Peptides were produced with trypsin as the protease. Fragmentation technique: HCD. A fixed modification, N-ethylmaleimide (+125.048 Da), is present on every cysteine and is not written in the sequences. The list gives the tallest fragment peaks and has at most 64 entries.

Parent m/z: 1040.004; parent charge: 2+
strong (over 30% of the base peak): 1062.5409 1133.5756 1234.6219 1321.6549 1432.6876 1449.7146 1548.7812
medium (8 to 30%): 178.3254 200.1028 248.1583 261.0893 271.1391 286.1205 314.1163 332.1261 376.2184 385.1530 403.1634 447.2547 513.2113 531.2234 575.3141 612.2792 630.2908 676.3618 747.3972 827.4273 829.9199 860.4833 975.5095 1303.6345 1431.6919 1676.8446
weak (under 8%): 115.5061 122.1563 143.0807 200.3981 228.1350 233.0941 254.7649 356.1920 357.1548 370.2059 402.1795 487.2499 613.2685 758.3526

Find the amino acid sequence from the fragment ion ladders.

Converting the precursor at m/z 1040.004 (2+) to neutral mass gives 2077.993 Da.

y ions in order from the C-terminus, measured from water plus a proton (19.018):
y2 248.1583: +229.1405 = a mass that would fit K + T
y3 376.2184: +128.0601 = Q
y4 447.2547: +71.0363 = A
y5 575.3141: +128.0594 = Q
y6 676.3618: +101.0477 = T
y7 747.3972: +71.0354 = A
y8 860.4833: +113.0861 = L/I
y9 975.5095: +115.0262 = D
y10 1062.5409: +87.0314 = S
y11 1133.5756: +71.0347 = A
y12 1234.6219: +101.0463 = T
y13 1321.6549: +87.0330 = S
y14 1449.7146: +128.0597 = Q
y15 1548.7812: +99.0666 = V
y16 1676.8446: +128.0634 = Q
Delta mass, final y ion to intact peptide (MH+): 402.16 = an open gap

The b-ion series, read from the N-terminus, with a start of 1.007 (one proton):
b2 261.0893: +260.0820 = a mass that would fit E + M
b3 332.1261: +71.0368 = A
b4 403.1634: +71.0373 = A
b5 531.2234: +128.0600 = Q
b6 630.2908: +99.0674 = V
b7 758.3526: +128.0618 = Q

Putting the steps together: <260.0820>AAQVQSTASDLATQAQ<229.1405>. This is not a full sequence. L = Leu or Ile.

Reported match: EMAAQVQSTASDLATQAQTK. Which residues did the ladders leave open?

260.0820: EM, 260.083 by calculation
229.1405: TK, 229.143 by calculation
Calculated mass 2077.995 Da; observed 2077.993 Da.

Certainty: 99%
Interpreted peaks: int. AA = 143.0807, int. AQ = 200.1028, int. QV = 228.1350, a2 = 233.0941, y2 = 248.1583, b2 = 261.0893, int. AAQ = 271.1391, b3-H2O = 314.1163, b3 = 332.1261, int. QVQ = 356.1920, int. AAQV = 370.2059, y3 = 376.2184, b4-H2O = 385.1530, int. MAAQ = 402.1795, b4 = 403.1634, y4 = 447.2547, b5-H2O = 513.2113, b5 = 531.2234, y5 = 575.3141, b6-H2O = 612.2792, b6-NH3 = 613.2685, b6 = 630.2908, y6 = 676.3618, y7 = 747.3972, b7 = 758.3526, y16-H2O^2+ = 829.9199, y8 = 860.4833, y9 = 975.5095, y10 = 1062.5409, y11 = 1133.5756, y12 = 1234.6219, y13-H2O = 1303.6345, y13 = 1321.6549, y14-H2O = 1431.6919, y14-NH3 = 1432.6876, y14 = 1449.7146, y15 = 1548.7812, y16 = 1676.8446